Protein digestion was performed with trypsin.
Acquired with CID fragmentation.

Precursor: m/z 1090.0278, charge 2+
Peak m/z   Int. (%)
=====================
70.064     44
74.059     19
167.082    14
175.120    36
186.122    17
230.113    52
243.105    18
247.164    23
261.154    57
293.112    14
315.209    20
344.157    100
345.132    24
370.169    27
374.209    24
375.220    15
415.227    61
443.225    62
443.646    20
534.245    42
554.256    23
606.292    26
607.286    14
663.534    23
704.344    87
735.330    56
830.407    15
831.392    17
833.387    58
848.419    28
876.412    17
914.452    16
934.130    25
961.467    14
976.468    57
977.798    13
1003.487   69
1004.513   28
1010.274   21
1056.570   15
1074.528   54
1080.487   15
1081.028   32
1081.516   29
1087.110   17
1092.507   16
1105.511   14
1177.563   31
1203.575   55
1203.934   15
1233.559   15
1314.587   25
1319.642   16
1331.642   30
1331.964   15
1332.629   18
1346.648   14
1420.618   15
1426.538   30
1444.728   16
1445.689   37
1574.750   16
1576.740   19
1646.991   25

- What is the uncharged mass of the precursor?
  First m/z − 1.00728, then × 2: 2178.041 Da.

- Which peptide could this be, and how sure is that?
  TQNVYELQEAGIEGIC[Carbamidomethyl]QAR, probability 0.99

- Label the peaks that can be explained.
  344.157 (b3), 704.344 (y6), 1003.487 (y9), 443.225 (b4), 415.227 (a4), 833.387 (y7), 976.468 (b8), 735.330 (b6), 1203.575 (y11), 1074.528 (y10), 230.113 (b2), 534.245 (y4), 175.120 (y1), 1081.028 (precursor-H2O++), 1331.642 (y12), 1081.516 (precursor-NH3++), 848.419 (b7), 606.292 (b5), 1314.587 (y12-NH3), 374.209 (y3), 74.059 (Imm-T), 831.392 (b7-NH3), 1444.728 (y13), 830.407 (b7-H2O), 1233.559 (b11), 1105.511 (b9), 293.112 (internal YE), 1346.648 (b12)

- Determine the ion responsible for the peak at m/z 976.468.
  m/z 976.468 = b8; the first 8 residues (TQNVYELQ), charge 1+.

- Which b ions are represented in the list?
  b2, b3, b4, b5, b6, b7, b8, b9, b11 and b12.

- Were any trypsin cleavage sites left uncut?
  Count: 0.

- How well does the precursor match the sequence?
  Calculated m/z 1090.0260 implies an error of +1.6 ppm.